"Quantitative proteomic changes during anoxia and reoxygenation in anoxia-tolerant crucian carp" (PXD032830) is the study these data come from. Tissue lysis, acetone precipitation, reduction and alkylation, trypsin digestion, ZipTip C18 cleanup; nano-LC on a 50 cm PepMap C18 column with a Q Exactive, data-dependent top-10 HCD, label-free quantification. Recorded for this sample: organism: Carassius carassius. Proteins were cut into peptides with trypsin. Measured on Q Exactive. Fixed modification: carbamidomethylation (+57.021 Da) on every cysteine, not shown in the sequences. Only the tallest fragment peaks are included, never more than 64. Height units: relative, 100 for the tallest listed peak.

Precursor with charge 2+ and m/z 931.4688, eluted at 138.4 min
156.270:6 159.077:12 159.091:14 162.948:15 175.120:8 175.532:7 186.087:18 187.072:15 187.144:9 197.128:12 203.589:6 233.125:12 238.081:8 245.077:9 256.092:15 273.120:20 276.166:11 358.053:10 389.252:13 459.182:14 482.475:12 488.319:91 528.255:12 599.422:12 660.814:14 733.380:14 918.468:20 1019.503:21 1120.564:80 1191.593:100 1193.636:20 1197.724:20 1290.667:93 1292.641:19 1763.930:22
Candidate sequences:
- DASGQLVATTWEDVLTR (near certain)
Mods: none
Backbone bonds with an ion: 11 of 16
Measured neutral mass: 1860.923 Da
Stretches of unproven order: D1-A2, S3-Q5, W11-D13
Peak labels: 175.120 y1, 276.166 y2, 389.252 y3, 488.319 y4, 918.468 y7, 1019.503 y8, 1120.564 y9, 1191.593 y10, 1290.667 y11, 187.072 b2, 459.182 b5, 256.092 b3-H2O, 159.077 a2, 186.087 int. GQ, 245.077 int. ED, 273.120 int. SGQ, 159.091 immonium W